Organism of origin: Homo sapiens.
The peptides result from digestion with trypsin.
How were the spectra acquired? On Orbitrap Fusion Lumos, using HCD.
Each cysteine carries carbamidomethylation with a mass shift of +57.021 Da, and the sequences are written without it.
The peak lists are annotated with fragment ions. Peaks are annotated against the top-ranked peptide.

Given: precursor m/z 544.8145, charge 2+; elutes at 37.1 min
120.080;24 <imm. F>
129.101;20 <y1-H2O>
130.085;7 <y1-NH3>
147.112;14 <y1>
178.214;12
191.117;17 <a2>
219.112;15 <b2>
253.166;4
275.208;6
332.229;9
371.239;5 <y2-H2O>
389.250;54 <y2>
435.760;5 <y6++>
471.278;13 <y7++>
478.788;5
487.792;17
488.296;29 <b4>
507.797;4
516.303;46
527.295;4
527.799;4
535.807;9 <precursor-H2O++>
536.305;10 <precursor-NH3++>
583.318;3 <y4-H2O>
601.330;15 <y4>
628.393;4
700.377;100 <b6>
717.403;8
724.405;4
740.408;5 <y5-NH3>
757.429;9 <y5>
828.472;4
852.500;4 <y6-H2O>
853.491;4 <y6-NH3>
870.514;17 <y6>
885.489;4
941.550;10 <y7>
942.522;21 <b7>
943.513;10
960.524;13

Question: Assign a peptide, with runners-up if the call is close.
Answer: FAIRPDK(+114.04)K - high

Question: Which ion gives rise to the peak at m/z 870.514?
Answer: It is y6 at m/z 870.514: the last 6 residues (IRPDKK), charge 1+.

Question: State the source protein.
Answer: NADH-cytochrome b5 reductase 3 (CYB5R3, P00387), residues 157 to 164.